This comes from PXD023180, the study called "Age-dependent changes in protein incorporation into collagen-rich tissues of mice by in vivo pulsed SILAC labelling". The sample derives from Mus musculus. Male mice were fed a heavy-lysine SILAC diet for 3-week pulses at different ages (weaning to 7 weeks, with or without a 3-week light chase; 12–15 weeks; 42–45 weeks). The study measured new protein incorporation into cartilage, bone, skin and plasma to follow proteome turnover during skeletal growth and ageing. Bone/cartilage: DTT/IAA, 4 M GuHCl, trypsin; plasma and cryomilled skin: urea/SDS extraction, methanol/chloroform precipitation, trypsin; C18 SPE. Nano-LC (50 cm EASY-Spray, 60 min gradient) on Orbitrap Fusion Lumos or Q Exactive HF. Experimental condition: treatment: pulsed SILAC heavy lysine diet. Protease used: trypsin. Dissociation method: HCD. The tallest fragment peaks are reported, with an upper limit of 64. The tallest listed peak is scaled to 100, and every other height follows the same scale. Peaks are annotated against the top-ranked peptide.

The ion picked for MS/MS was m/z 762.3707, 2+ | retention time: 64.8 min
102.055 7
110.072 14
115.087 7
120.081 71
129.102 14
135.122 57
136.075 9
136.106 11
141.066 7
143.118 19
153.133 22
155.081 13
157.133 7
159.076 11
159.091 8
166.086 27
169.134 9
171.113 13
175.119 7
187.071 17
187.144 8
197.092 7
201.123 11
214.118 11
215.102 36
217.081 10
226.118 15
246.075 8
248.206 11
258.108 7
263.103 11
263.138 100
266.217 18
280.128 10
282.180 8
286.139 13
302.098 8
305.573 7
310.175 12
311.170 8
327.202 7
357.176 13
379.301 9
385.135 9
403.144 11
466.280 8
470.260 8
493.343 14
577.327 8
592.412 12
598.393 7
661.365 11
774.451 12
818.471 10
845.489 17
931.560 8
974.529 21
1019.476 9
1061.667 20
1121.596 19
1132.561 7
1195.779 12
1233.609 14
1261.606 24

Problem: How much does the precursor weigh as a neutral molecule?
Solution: First m/z − 1.00728, then × 2: 1522.727 Da.

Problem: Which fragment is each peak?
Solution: y2 = 263.138 | imm. F = 120.081 | y1 = 166.086 | b11 = 1261.606 | y8 = 974.529 | y9 = 1121.596 | y7 = 845.489 | b2 = 187.071 | a11 = 1233.609 | y6 = 774.451 | a2 = 159.076 | b4 = 403.144 | y5 = 661.365 | b9 = 1019.476 | b4-H2O = 385.135 | b3 = 302.098 | b10 = 1132.561 | imm. E = 102.055

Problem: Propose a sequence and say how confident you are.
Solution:
1. ADDTFEALRIEPF (0.99)